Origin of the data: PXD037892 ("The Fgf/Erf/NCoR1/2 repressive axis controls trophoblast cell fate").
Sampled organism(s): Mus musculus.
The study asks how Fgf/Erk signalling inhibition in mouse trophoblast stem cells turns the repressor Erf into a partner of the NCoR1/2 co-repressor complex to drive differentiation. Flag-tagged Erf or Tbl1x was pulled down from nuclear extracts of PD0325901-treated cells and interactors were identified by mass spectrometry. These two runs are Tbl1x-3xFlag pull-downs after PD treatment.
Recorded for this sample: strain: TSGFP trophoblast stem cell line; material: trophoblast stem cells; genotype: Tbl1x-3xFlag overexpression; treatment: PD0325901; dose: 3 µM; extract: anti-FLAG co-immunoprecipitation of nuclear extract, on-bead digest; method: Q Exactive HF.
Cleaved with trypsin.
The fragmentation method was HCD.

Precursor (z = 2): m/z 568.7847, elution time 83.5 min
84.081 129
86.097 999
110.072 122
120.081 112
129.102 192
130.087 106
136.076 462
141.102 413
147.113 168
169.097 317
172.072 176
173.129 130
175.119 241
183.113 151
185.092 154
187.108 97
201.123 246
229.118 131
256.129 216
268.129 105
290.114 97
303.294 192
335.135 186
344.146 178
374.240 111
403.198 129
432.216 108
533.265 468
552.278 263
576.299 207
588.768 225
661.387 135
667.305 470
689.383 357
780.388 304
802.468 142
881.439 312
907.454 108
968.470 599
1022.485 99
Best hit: APSTLDFTER (very strong)
Modifications: none
Molecular formula: C49H77N13O18
Precursor mass error: +3.4 ppm
Backbone bonds with an ion: 7 of 9
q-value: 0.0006
Protein match: Synaptojanin-1 (Synj1, Q8CHC4)
Measured neutral mass: 1135.555 Da
Interpreted peaks: 175.119 y1 +R, 552.278 y4 +FTE, 667.305 y5 +D, 780.388 y6 +L, 881.439 y7 +T, 968.470 y8 +S, 533.265 y9++ +P, 169.097 b2 +AP, 256.129 b3 +S, 432.216 y7-H2O++, 141.102 a2, 185.092 internal PS, 201.123 internal LD-CO, 229.118 internal LD, 86.097 imm L/I, 120.081 imm F